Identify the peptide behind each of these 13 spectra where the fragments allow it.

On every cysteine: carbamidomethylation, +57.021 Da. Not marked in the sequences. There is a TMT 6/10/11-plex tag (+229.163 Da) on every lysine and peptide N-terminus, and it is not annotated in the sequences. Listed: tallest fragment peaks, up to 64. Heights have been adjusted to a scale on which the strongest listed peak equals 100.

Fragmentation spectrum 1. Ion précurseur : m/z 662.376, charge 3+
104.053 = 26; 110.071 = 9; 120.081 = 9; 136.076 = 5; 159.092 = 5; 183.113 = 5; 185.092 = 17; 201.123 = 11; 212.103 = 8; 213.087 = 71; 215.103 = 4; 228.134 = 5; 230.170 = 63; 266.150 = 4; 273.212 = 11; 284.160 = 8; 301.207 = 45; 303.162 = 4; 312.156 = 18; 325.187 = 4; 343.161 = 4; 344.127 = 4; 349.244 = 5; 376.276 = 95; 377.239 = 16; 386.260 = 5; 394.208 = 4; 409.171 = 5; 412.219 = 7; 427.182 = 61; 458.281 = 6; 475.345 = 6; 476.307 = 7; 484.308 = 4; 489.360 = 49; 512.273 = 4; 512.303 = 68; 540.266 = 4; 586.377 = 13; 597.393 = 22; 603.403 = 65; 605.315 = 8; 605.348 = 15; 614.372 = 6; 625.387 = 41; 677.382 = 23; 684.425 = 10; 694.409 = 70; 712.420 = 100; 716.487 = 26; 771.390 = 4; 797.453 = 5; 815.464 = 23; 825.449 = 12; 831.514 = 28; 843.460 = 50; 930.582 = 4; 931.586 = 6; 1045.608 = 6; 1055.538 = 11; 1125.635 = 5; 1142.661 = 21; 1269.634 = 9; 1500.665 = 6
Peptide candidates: {"APNISMPDVDLNLK": "almost certain"}
Chemical formula: C82[13C]8H151N19[15N]2O26S | Intensity explained: 86% | Cleavages seen: 12 of 13 | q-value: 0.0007 | Protein: Neuroblast differentiation-associated protein AHNAK (AHNAK, Q09666) | Location: 2450-2463 | Measured neutral mass: 1984.106 Da
Peak annotations:
ion	m/z
imm(M)	104.05
int(IS-H2O)	183.11
int(PD-CO)	185.09
int(IS)	201.12
int(PN)	212.10
int(PD)	213.09
int(DV)	215.10
int(NI)	228.13
cleaved tag	230.17
a1	273.21
b1	301.21
int(PDV)	312.16
int(PNI)	325.19
int(DLN)	343.16
int(MPD)	344.13
y1	376.28
int(PNIS)	412.22
int(PDVD)	427.18
a3	484.31
y2	489.36
b3	512.30
int(PDVDL)	540.27
y3-NH3	586.38
a4	597.39
y3	603.40
b4	625.39
a5	684.43
b5-H2O	694.41
b5	712.42
y4	716.49
a6	815.46
b6-H2O	825.45
y5	831.51
b6	843.46
y6	930.58
y7	1045.61
b8	1055.54
y8-NH3	1125.64
y8	1142.66
b10	1269.63

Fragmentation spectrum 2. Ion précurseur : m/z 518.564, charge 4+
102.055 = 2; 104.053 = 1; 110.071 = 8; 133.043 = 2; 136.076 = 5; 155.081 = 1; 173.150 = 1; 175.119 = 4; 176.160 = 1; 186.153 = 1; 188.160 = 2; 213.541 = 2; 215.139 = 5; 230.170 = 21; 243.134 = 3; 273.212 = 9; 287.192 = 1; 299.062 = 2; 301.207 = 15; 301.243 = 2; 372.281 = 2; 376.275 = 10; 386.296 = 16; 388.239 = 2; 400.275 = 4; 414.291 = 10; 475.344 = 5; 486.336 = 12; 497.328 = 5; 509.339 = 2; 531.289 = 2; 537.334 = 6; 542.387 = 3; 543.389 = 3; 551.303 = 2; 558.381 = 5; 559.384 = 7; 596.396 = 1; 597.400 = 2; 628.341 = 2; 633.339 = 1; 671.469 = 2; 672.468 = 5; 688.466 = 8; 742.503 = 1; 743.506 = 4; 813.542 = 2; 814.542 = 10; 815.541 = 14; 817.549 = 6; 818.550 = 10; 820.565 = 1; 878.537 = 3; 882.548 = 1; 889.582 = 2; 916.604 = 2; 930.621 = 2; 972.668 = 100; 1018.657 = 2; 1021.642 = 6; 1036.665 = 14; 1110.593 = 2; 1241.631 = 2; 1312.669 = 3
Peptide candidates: {"GIHVETLETEKK": "highly likely"}
Chemical formula: C84[13C]12H162N19[15N]3O27 | Intensity explained: 14% | Cleavages seen: 4 of 11 | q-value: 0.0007 | Protein: Poly(A)-specific ribonuclease PARN (PARN, O95453) | Location: 224-235 | Measured neutral mass: 2070.227 Da
Peak annotations:
ion	m/z
imm(E)	102.06
imm(H)	110.07
cleaved tag	230.17
b1	287.19
a2	372.28
y1	376.28
b2	400.28
a3	509.34
b3	537.33

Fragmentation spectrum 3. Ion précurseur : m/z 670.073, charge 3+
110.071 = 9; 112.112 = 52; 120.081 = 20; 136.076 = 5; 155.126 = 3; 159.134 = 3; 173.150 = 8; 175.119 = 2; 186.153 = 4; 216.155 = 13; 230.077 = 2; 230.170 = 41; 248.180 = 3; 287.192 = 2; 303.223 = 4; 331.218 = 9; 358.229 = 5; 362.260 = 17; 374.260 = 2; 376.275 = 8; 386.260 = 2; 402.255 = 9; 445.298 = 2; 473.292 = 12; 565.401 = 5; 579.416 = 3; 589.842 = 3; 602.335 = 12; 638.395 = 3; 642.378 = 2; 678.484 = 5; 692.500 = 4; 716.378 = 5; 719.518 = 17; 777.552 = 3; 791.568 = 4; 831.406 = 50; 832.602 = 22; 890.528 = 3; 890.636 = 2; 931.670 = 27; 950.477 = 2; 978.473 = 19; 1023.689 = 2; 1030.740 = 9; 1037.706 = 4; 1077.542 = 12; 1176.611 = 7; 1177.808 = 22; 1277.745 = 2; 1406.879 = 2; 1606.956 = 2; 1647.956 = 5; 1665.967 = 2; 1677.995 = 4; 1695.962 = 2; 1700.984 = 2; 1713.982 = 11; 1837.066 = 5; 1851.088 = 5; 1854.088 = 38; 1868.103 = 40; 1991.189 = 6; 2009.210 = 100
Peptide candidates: {"TAAENEFVALKK": "highly likely"}
Chemical formula: C83[13C]12H157N18[15N]3O25 | Intensity explained: 19% | Cleavages seen: 6 of 11 | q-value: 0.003 | Protein: Keratin, type II cytoskeletal 75 (KRT75, O95678) | Location: 247-258 | Measured neutral mass: 2007.197 Da
Peak annotations:
ion	m/z
imm(F)	120.08
cleaved tag	230.17
a1	303.22
b1	331.22
a2	374.26
y1	376.28
b2	402.26
a3	445.30
b3	473.29
b4	602.34
b5	716.38
y8	1406.88
y10	1606.96
y11	1678.00

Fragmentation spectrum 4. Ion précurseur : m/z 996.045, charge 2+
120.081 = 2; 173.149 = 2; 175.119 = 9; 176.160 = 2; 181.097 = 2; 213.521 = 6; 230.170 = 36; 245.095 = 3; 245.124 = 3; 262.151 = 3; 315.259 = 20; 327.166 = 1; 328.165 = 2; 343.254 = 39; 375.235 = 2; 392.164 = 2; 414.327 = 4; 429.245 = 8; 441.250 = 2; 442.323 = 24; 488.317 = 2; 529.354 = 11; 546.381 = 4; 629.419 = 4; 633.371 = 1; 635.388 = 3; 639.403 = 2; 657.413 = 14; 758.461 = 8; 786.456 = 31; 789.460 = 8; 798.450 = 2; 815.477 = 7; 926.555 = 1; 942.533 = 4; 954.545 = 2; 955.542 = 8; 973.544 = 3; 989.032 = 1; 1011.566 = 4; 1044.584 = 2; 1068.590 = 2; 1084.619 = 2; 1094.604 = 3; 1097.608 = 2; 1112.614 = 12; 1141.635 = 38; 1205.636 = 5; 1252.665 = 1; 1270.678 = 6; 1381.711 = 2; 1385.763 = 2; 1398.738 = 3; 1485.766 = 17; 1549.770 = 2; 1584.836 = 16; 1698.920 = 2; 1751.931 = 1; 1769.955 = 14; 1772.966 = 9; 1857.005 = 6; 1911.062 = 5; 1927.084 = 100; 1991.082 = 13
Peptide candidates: {"IVSQEPAGTPM[Oxidation]FLLSR": "almost certain"}
Chemical formula: C86[13C]4H148N21[15N]O26S | Intensity explained: 64% | Cleavages seen: 13 of 15 | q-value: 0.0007 | Protein: Desmoglein-3 (DSG3, P32926) | Location: 198-213 | Measured neutral mass: 1990.075 Da
Peak annotations:
ion	m/z
imm(F)	120.08
y1	175.12
cleaved tag	230.17
y2-NH3	245.12
y2	262.15
a1	315.26
int(PAGT)	327.17
b1	343.25
y3	375.24
int(PM[Oxidation]F)	392.16
a2	414.33
b2	442.32
y4	488.32
b3	529.35
a4	629.42
y5	635.39
b4-H2O	639.40
b4	657.41
a5	758.46
b5	786.46
y7-CH4SO	815.48
a7	926.56
b7	954.55
y9-CH4SO	973.54
b8	1011.57
y10-CH4SO	1044.58
a9	1084.62
b9-H2O	1094.60
b9	1112.61
y11-CH4SO	1141.64
y11	1205.64
y12-CH4SO	1270.68
y13-CH4SO	1398.74
b12-H2O	1485.77
y14	1549.77
y15-CH4SO	1584.84
precursor	1991.08

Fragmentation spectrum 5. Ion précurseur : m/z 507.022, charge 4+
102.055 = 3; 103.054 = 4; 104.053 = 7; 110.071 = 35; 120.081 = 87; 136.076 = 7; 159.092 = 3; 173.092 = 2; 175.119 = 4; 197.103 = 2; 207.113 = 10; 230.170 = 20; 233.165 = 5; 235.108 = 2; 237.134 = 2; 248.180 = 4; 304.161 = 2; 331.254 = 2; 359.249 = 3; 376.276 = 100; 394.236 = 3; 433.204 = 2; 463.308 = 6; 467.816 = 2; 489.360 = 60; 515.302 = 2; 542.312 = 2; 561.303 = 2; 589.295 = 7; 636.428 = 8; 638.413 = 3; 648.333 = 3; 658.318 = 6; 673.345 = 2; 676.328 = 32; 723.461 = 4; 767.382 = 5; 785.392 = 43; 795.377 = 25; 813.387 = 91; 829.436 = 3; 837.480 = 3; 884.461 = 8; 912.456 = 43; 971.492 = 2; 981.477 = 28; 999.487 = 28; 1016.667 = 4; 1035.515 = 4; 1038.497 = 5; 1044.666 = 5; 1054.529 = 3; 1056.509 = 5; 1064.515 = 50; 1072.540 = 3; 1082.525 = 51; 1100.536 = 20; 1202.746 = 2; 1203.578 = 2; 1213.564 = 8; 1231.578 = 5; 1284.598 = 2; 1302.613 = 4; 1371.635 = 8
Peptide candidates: {"GACASHVSTMASFLK": "almost certain"}
Chemical formula: C82[13C]8H147N21[15N]2O25S2 | Intensity explained: 84% | Cleavages seen: 11 of 14 | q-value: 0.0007 | Protein: Drebrin-like protein (DBNL, Q9UJU6) | Location: 95-109 | Measured neutral mass: 2024.059 Da
Peak annotations:
ion	m/z
imm(M)	104.05
imm(H)	110.07
imm(F)	120.08
int(SF-CO)	207.11
cleaved tag	230.17
int(SF)	235.11
int(HV)	237.13
y1-NH3	359.25
y1	376.28
y2	489.36
a4	561.30
b4	589.30
y3	636.43
a5	648.33
b5-H2O	658.32
b5	676.33
y4	723.46
a6	785.39
b6-H2O	795.38
b6	813.39
a7	884.46
b7	912.46
a8	971.49
b8-H2O	981.48
b8	999.49
a9	1072.54
b9-H2O	1082.53
b9	1100.54
a10	1203.58
b10-H2O	1213.56
b10	1231.58
b11-H2O	1284.60
b11	1302.61
b12-H2O	1371.64

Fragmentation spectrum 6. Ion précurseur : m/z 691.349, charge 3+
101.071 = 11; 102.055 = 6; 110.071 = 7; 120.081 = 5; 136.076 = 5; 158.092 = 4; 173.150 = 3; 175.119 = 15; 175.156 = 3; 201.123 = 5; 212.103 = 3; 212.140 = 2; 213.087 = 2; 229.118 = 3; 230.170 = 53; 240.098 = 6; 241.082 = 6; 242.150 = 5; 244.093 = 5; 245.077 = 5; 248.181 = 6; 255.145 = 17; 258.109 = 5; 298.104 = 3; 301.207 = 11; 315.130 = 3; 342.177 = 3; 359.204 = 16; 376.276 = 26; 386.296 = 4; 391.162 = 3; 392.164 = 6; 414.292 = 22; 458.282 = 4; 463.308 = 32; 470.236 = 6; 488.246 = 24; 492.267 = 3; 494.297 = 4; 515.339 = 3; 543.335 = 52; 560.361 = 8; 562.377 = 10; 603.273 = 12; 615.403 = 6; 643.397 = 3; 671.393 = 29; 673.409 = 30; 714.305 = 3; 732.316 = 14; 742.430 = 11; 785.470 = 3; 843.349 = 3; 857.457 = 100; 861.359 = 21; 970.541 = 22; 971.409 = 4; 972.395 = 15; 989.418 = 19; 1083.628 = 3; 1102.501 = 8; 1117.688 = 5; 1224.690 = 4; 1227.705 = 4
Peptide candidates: {"AIEQADLLQEEDESPR": "almost certain"}
Chemical formula: C84[13C]4H143N22[15N]O34 | Intensity explained: 73% | Cleavages seen: 14 of 15 | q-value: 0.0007 | Protein: AP-1 complex subunit sigma-1A (AP1S1, P61966) | Location: 134-149 | Measured neutral mass: 2071.025 Da
Peak annotations:
ion	m/z
imm(Q)	101.07
imm(E)	102.06
y1-NH3	158.09
y1	175.12
int(DL-CO)	201.12
int(DL)	229.12
cleaved tag	230.17
int(EQ-H2O)	240.10
int(LQ)	242.15
int(ED)	245.08
y2-NH3	255.15
int(EQ)	258.11
b1	301.21
int(QAD)	315.13
y3-NH3	342.18
y3	359.20
a2	386.30
b2	414.29
y4-H2O	470.24
y4	488.25
a3	515.34
b3	543.34
y5	603.27
a4	643.40
b4	671.39
y6-H2O	714.31
y6	732.32
b5	742.43
y7-H2O	843.35
b6	857.46
y7	861.36
b7	970.54
y8-H2O	971.41
y8-NH3	972.40
y8	989.42
b8	1083.63
y9	1102.50

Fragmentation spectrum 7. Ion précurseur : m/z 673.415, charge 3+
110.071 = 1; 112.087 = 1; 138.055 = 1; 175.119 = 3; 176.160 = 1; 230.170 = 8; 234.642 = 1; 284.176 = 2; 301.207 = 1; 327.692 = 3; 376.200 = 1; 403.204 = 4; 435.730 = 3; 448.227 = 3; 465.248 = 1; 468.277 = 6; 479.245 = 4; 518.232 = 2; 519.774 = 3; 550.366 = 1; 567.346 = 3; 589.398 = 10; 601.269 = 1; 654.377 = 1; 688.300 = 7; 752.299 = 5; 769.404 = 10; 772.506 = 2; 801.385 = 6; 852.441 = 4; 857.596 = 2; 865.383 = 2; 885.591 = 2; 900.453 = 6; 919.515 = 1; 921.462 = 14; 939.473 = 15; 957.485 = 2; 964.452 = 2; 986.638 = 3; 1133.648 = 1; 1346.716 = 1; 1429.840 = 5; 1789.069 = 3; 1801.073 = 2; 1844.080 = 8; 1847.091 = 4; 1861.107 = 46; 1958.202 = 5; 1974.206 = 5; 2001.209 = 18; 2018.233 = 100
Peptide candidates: {"ANKITITNDKGR": "highly likely"}
Chemical formula: C79[13C]12H159N22[15N]3O25 | Intensity explained: 40% | Cleavages seen: 7 of 11 | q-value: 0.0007 | Measured neutral mass: 2017.223 Da
Peak annotations:
ion	m/z
imm(R-NH3)	112.09
y1	175.12
cleaved tag	230.17
b1	301.21
b6^2	550.37
y3	589.40
b3	772.51
a4	857.60
b4	885.59
y6	919.52
b5	986.64
y8	1133.65
b9	1429.84
precursor	2018.23

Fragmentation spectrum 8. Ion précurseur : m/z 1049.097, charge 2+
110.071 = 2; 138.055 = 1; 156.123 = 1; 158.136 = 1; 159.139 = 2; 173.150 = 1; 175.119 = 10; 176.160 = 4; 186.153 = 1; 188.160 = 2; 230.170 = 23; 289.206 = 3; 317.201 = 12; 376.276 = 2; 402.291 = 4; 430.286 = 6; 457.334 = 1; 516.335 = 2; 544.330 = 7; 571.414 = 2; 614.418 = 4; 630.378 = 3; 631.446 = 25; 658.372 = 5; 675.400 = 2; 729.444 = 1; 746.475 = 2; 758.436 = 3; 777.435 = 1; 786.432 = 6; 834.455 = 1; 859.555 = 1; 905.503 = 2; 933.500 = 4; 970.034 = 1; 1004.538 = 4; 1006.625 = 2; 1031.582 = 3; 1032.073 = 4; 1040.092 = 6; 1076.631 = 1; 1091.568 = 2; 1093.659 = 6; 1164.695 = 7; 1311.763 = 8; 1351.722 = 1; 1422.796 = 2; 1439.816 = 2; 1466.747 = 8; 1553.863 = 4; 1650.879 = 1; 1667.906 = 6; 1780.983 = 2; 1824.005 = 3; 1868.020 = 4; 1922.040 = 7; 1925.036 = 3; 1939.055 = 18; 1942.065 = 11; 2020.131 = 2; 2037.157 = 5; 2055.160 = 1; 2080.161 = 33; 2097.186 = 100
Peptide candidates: {"SLNNQFASFIDKVR": "almost certain"}
Chemical formula: C89[13C]8H155N23[15N]2O26 | Intensity explained: 72% | Cleavages seen: 13 of 13 | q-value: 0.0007 | Protein: Keratin, type II cytoskeletal 1 (KRT1, P04264) | Location: 186-199 | Measured neutral mass: 2096.179 Da
Peak annotations:
ion	m/z
y1	175.12
cleaved tag	230.17
a1	289.21
b1	317.20
a2	402.29
b2	430.29
a3	516.34
b3	544.33
y3-NH3	614.42
a4	630.38
y3	631.45
b4	658.37
y4-NH3	729.44
y4	746.48
a5	758.44
y11^2	777.44
b5	786.43
y12^2	834.46
y5	859.56
a6	905.50
b6	933.50
b7	1004.54
y6	1006.63
precursor-H2O^2	1040.09
y7-NH3	1076.63
b8	1091.57
y7	1093.66
y8	1164.70
y9	1311.76
b10	1351.72
y10-NH3	1422.80
y10	1439.82
b11	1466.75
y11	1553.86
y12-NH3	1650.88
y12	1667.91
y13	1780.98
b12	1824.01
precursor	2097.19

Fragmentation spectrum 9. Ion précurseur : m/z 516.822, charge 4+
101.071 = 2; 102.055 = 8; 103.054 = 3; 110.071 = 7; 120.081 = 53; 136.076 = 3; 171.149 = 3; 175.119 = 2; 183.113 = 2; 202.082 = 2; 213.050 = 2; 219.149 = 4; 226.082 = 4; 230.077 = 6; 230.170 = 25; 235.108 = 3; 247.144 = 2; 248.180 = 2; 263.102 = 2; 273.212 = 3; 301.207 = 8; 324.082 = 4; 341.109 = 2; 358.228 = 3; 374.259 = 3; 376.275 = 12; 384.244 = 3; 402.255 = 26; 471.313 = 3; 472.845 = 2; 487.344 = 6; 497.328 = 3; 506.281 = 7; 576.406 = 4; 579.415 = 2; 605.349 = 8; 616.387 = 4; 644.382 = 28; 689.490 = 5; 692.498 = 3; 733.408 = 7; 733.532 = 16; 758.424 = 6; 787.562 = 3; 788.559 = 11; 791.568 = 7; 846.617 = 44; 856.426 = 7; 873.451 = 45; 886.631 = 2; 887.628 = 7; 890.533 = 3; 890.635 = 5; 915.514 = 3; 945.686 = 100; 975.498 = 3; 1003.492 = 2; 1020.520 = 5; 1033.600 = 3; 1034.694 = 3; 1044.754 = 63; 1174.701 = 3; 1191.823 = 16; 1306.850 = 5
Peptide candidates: {"ATLENDFVVLKK": "almost certain"}
Chemical formula: C87[13C]12H165N18[15N]3O25 | Intensity explained: 80% | Cleavages seen: 10 of 11 | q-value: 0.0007 | Protein: Keratin, type II cytoskeletal 78 (KRT78, Q8N1N4) | Location: 209-220 | Measured neutral mass: 2063.259 Da
Peak annotations:
ion	m/z
imm(E)	102.06
imm(F)	120.08
int(ND-CO)	202.08
int(FV-CO)	219.15
int(ND)	230.08
cleaved tag	230.17
int(DF-CO)	235.11
int(FV)	247.14
int(DF)	263.10
a1	273.21
b1	301.21
a2	374.26
y1	376.28
b2-H2O	384.24
b2	402.26
a3	487.34
b3-H2O	497.33
a4	616.39
b4	644.38
y2	733.53
b5	758.42
y3	846.62
b6-NH3	856.43
b6	873.45
y4	945.69
b7-NH3	1003.49
b7	1020.52
y5	1044.75
y6	1191.82
y7	1306.85

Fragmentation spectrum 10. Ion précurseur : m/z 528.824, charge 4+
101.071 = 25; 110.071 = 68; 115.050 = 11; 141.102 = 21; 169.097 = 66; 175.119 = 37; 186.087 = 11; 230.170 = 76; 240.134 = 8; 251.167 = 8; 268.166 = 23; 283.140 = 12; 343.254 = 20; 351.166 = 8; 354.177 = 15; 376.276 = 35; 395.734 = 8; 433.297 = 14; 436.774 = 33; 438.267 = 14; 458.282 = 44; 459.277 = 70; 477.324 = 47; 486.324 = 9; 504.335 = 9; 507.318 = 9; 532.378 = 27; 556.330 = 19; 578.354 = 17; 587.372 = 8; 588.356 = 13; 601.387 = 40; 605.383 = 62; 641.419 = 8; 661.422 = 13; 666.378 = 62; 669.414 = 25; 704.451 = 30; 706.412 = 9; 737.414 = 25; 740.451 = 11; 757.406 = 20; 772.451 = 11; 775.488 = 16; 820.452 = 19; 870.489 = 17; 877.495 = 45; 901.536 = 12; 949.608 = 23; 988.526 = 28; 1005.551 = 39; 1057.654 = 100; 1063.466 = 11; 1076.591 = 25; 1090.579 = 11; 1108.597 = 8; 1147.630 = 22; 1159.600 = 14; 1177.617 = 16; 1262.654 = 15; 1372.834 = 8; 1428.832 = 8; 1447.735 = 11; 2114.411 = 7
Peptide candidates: {"TAGPIASAQKQPAGK": "almost certain"}
Chemical formula: C85[13C]12H165N22[15N]3O26 | Intensity explained: 25% | Cleavages seen: 8 of 14 | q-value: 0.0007 | Protein: Microtubule-associated protein 4 (MAP4, P27816) | Location: 977-991 | Measured neutral mass: 2111.267 Da
Peak annotations:
ion	m/z
imm(Q)	101.07
cleaved tag	230.17
y1	376.28
y2	433.30
y9^3	458.28
b3	459.28
y3-H2O	486.32
y3	504.34
b4	556.33
y4	601.39
a5	641.42
b5	669.41
b6	740.45
y9	1372.83

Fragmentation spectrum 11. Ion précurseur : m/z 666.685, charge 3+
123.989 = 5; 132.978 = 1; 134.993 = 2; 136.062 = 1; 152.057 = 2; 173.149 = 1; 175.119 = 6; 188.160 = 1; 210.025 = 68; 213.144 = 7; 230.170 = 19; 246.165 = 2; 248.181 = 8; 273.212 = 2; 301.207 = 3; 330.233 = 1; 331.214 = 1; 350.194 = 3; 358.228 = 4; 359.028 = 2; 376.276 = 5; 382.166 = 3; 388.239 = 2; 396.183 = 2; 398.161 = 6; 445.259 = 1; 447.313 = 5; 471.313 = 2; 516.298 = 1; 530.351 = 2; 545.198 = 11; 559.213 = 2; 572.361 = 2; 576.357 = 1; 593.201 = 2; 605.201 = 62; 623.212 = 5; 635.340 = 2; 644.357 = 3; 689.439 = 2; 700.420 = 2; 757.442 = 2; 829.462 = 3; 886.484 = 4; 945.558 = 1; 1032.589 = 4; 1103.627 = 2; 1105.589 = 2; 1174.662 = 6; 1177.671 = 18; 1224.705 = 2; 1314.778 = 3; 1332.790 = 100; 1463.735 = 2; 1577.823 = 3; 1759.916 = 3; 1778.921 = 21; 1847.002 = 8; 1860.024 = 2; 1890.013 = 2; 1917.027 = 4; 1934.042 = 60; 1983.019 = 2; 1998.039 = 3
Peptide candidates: {"QLTQEM[Oxidation]MTEKER": "about even", "QLTQEMM[Oxidation]TEKER": "about even"}
Localization is not certain.
Protein: Kinectin (KTN1, Q86UP2) | Location: 357-368 | Measured neutral mass: 1997.033 Da
Peak annotations under the best match:
ion	m/z
y1	175.12
cleaved tag	230.17
a1	330.23
y3^2	331.21
b1	358.23
b2	471.31
b3	572.36
b4	700.42
b5	829.46
y7-CH4SO	1105.59
y10-CH4SO	1463.74
precursor	1998.04

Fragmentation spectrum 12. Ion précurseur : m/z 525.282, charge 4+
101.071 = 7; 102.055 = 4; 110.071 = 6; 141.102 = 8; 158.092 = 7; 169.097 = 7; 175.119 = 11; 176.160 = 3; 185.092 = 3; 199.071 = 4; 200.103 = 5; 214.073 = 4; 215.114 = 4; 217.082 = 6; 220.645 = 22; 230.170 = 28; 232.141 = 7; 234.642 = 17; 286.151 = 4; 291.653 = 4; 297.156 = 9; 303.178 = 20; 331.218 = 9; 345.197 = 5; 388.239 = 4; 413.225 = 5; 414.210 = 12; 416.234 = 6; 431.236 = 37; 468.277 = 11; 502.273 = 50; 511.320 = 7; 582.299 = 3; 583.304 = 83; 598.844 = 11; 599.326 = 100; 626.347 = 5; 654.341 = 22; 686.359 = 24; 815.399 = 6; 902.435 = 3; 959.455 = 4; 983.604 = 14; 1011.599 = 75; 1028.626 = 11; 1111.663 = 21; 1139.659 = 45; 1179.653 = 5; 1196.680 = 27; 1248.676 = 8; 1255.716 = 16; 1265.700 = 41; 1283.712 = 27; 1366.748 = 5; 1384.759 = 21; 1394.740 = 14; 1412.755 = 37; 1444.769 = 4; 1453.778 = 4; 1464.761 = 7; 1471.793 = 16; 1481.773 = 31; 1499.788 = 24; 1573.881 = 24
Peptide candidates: {"THDAKQGSESPAQAGR": "almost certain"}
Chemical formula: C81[13C]8H146N26[15N]2O30 | Intensity explained: 90% | Cleavages seen: 15 of 15 | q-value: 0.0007 | Protein: Envoplakin (EVPL, Q92817) | Location: 897-912 | Measured neutral mass: 2097.099 Da
Peak annotations:
ion	m/z
imm(Q)	101.07
imm(E)	102.06
imm(H)	110.07
int(PA-CO)	141.10
y1-NH3	158.09
int(PA)	169.10
y1	175.12
int(SP)	185.09
int(SE-H2O)	199.07
int(AQ)	200.10
y2-NH3	215.11
int(SE)	217.08
cleaved tag	230.17
y2	232.14
b2^2	234.64
y3-NH3	286.15
y6-NH3^2	291.65
int(PAQ)	297.16
y3	303.18
b1	331.22
y4-H2O	413.23
y4-NH3	414.21
y4	431.24
b2	468.28
y5	502.27
y6-NH3	582.30
b3	583.30
b7^2	598.84
y6	599.33
a4	626.35
b4	654.34
y7	686.36
y8	815.40
y9	902.44
y10	959.46
a5	983.60
b5	1011.60
a6	1111.66
b6	1139.66
b7-NH3	1179.65
b7	1196.68
a8	1255.72
b8-H2O	1265.70
b8	1283.71
a9	1384.76
b9-H2O	1394.74
b9	1412.76
y12	1444.77
a10	1471.79
b10-H2O	1481.77
b10	1499.79

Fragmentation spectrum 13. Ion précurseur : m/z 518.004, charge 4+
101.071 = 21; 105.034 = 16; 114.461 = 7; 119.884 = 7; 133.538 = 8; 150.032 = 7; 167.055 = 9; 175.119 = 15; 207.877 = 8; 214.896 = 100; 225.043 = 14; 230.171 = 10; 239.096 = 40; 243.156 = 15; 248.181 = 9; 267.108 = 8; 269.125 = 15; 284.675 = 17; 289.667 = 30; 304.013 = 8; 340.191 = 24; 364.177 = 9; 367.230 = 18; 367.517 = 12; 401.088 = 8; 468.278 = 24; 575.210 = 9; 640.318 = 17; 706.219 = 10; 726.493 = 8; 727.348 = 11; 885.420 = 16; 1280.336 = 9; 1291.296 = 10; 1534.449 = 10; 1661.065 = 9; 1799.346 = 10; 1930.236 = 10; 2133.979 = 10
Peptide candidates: {"HTQTSSGGQAASSHEQAR": "highly likely"}
Chemical formula: C79[13C]4H134N29[15N]O32 | Intensity explained: 33% | Cleavages seen: 6 of 17 | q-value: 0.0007 | Protein: Filaggrin (FLG, P20930) | Measured neutral mass: 2067.987 Da
Peak annotations:
ion	m/z
imm(Q)	101.07
y1	175.12
cleaved tag	230.17
b3-H2O^2	289.67
b4-H2O^2	340.19
y6^2	364.18
b1	367.23
b2	468.28
y5	640.32
y6	727.35
y8	885.42

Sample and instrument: Sample: Homo sapiens. Enzyme: trypsin. Run on Q Exactive HF-X. Fragment peaks have been charge-reduced to 1+ wherever their charge could be determined.